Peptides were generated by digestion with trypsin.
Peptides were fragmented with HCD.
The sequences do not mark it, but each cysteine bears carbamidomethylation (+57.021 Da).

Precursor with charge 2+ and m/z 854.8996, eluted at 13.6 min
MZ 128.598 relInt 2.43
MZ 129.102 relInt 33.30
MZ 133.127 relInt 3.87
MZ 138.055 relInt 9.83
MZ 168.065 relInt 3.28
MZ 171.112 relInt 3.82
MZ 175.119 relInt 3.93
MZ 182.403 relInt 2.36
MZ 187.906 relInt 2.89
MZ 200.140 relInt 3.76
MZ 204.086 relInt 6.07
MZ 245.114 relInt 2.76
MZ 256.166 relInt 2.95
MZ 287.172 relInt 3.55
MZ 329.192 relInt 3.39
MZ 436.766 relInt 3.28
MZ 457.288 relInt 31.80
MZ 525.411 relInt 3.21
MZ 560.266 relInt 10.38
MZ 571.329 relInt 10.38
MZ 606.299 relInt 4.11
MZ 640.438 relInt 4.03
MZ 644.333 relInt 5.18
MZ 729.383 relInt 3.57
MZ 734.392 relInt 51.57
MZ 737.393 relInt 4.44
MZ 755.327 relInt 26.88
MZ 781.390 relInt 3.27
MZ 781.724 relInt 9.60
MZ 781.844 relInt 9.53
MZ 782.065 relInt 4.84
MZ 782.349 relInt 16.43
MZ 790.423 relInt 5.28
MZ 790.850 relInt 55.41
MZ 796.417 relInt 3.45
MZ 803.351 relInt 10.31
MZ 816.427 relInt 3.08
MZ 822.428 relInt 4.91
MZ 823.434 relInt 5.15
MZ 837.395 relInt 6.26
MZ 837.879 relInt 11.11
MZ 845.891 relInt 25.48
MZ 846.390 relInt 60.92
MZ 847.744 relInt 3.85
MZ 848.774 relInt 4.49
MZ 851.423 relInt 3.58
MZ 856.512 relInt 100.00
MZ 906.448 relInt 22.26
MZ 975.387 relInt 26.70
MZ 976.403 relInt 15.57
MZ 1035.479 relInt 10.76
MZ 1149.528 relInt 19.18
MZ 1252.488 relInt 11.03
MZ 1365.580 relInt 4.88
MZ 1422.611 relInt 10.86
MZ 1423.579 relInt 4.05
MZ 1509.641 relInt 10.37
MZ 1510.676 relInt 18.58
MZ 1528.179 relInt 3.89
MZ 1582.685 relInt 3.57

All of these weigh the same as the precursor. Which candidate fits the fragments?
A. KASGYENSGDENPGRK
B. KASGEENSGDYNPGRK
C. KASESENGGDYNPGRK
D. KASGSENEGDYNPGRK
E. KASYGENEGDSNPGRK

D fits best.

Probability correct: 0.99
Identified fragments: y4 (457.288); y5 (571.329); y6 (734.392); y8 (906.448); y9 (1035.479); y10 (1149.528); y12 (1365.580); y13 (1422.611); y14 (1509.641); y14++ (755.327); y15++ (790.850); b2 (200.140); b3 (287.172); b6 (560.266); b8 (803.351); b10 (975.387); b12 (1252.488); b15++ (781.844); y1-H2O (129.102); y15-NH3++ (782.349); precursor-H2O++ (845.891); precursor-NH3++ (846.390)